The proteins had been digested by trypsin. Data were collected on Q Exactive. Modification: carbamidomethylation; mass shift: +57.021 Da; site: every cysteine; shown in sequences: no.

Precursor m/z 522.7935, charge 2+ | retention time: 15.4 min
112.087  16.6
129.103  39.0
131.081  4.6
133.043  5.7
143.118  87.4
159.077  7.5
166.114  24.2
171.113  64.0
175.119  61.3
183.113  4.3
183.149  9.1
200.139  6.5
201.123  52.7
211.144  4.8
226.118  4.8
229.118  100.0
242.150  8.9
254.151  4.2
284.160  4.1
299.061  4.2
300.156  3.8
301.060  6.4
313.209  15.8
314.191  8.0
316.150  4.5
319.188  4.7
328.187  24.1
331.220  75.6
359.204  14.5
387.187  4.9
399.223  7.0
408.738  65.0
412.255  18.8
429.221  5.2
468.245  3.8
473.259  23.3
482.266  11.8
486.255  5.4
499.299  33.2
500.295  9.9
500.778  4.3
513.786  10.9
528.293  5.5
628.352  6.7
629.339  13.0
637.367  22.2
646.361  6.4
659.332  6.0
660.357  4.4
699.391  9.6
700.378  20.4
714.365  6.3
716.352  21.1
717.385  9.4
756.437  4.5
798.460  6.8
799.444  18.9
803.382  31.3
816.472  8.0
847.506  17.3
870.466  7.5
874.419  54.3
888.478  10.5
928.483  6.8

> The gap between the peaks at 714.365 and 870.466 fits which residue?
Gap 156.101: arginine (R), residue mass 156.101.

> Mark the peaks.
175.119 → y1
331.220 → y2
646.361 → y5
359.204 → y6++
816.472 → y7
408.738 → y7++
473.259 → y8++
229.118 → b2
328.187 → b3
399.223 → b4
714.365 → b7
870.466 → b8
313.209 → y2-H2O
314.191 → y2-NH3
429.221 → y3-NH3
528.293 → y4-NH3
628.352 → y5-H2O
629.339 → y5-NH3
699.391 → y6-H2O
700.378 → y6-NH3
798.460 → y7-H2O
799.444 → y7-NH3
928.483 → y8-NH3
201.123 → a2
513.786 → parent-H2O++
143.118 → internal-VA-CO
171.113 → internal-VA
300.156 → internal-EVA
316.150 → internal-TVD
387.187 → internal-ATVD
112.087 → imm. R-NH3

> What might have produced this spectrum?
VEVATVDRR
Match probability: 99%

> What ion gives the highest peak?
The peak at m/z 229.118 comes from b2, that is, the first 2 residues (VE), charge 1+.

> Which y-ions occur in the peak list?
y1, y2, y5, y6, y7 and y8.

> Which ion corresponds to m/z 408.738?
Peak at m/z 408.738, assigned y7++: the last 7 residues (VATVDRR), charge 2+.

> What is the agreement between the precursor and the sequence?
That is an error of +0.1 ppm, since the calculated m/z is 522.7935.